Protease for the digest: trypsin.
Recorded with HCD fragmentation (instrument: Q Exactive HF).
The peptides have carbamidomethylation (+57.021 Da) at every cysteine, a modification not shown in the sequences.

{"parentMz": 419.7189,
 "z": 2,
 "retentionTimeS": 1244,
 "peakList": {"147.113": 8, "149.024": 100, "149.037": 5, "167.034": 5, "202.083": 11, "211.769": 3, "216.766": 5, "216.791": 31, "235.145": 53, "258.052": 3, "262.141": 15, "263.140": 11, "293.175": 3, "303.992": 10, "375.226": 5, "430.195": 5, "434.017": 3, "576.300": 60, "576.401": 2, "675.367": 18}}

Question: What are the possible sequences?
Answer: YVSNIDK
Match probability: 98%

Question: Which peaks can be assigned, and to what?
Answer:
147.113  y1
202.083  int. SN
235.145  a2
262.141  y2
263.140  b2
375.226  y3
430.195  int. SNID
576.300  y5
675.367  y6